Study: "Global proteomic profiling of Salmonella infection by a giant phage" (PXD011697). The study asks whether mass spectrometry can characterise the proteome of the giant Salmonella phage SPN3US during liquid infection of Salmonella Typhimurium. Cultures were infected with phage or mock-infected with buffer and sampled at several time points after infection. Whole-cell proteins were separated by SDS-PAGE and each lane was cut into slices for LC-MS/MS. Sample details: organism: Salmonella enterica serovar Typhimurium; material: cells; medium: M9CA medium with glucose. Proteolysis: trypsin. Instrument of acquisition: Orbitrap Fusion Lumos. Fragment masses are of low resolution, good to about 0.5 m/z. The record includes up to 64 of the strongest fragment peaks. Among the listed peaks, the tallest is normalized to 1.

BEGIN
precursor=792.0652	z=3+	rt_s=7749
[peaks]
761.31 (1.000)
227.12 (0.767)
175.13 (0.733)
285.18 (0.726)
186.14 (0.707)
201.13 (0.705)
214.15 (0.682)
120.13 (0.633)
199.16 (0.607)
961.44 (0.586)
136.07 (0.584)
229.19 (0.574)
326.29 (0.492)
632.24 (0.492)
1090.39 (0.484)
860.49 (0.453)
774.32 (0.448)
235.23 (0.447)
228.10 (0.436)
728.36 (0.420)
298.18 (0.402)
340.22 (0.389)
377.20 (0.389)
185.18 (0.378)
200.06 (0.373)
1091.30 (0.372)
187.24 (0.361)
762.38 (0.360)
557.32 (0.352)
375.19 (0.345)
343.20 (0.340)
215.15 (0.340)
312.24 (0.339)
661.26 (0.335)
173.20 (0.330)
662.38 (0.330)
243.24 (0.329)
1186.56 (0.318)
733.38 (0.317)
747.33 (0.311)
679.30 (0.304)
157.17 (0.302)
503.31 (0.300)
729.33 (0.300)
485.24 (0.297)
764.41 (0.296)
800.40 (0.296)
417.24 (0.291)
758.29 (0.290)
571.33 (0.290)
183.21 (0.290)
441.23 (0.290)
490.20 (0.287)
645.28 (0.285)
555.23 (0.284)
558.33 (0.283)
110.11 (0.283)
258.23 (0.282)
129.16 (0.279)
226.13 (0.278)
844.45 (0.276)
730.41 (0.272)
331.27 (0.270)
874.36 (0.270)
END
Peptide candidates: {"N(+0.98)FNLSGLLPEVVESIEEQAER": "tentative, 60%", "NFN(+0.98)LSGLLPEVVESIEEQAER": "doubtful, 35%"}
Precursor neutral mass: 2373.174 Da
Matched peaks for the first candidate:
| m/z | ion |
|---|---|
| 120.13 | F immonium |
| 175.13 | y1 |
| 375.19 | y3 |
| 377.20 | b3 |
| 485.24 | y4-H2O |
| 490.20 | b4 |
| 503.31 | y4 |
| 632.24 | y5 |
| 645.28 | y11²⁺ |
| 747.33 | b7 |
| 758.29 | y13²⁺ |
| 761.31 | y6 |
| 762.38 | y6 M+1 |
| 860.49 | b8 |
| 874.36 | y7 |
| 961.44 | y8 |
| 1090.39 | y9 |
| 1091.30 | y9 M+1 |